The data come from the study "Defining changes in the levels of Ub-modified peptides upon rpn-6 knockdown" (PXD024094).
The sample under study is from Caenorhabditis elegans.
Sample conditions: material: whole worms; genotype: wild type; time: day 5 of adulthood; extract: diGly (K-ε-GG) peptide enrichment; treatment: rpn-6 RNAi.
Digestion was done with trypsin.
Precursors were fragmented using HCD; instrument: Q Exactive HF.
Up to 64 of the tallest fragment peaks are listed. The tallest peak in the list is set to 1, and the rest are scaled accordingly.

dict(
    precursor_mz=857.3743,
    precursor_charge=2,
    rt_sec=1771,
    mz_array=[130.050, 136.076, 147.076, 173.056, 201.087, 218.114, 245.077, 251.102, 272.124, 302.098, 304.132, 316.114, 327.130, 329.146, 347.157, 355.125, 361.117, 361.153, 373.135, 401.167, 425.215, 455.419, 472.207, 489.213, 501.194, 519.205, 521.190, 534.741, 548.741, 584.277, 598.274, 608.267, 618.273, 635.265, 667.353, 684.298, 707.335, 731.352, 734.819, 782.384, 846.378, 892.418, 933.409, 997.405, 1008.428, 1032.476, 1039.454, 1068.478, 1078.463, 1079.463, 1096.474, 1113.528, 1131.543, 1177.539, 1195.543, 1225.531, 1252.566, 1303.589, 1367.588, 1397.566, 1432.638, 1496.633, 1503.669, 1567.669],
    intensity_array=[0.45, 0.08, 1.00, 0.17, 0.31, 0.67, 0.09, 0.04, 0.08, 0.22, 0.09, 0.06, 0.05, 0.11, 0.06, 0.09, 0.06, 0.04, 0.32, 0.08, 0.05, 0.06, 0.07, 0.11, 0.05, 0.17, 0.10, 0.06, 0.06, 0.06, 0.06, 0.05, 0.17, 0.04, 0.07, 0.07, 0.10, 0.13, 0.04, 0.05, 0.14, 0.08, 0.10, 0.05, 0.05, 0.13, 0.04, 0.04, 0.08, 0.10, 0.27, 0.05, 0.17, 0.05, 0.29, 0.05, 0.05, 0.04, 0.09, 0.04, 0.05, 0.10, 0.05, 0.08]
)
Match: VGM(+15.99)GQK(+114.04)DSYVGDEAQ
How sure: 0.99
Runners-up: none in contention
Calculated monoisotopic mass: 1712.7312 Da; Error: +1.7 ppm; Share of listed intensity explained: 87%; Cleavages seen: 12 of 14; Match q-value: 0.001; Order taken from the database: V1-M3
Ion assignments: 147.076: y(1) +Q | 218.114: y(2) +A | 347.157: y(3) +E | 519.205: y(5) +GD | 618.273: y(6) +V | 1225.531: y(10) | 304.132: b(3) +VGM(+15.99) | 361.153: b(4) +G | 489.213: b(5) +Q | 731.352: b(6) +K(+114.04) | 846.378: b(7) +D | 933.409: b(8) +S | 1096.474: b(9) +Y | 548.741: b(9)^2+ | 1195.543: b(10) +V | 598.274: b(10)^2+ | 1252.566: b(11) +G | 1367.588: b(12) +D | 684.298: b(12)^2+ | 1496.633: b(13) +E | 1567.669: b(14) +A | 130.050: y(1)-NH3 | 201.087: y(2)-NH3 | 329.146: y(3)-H2O | 501.194: y(5)-H2O | 425.215: b(5)-CH4SO | 667.353: b(6)-CH4SO | 782.384: b(7)-CH4SO | 1032.476: b(9)-CH4SO | 1078.463: b(9)-H2O | 1131.543: b(10)-CH4SO | 1177.539: b(10)-H2O | 1303.589: b(12)-CH4SO | 1432.638: b(13)-CH4SO | 1503.669: b(14)-CH4SO | 1068.478: a(9) | 173.056: int GD | 245.077: int DE | 251.102: int SY | 272.124: int VGD | 302.098: int GDE | 316.114: int DEA | 373.135: int GDEA | 401.167: int VGDE | 608.267: int K(+114.04)DSY | 136.076: imm(Y) | 1079.463: b(9)-H2O isotope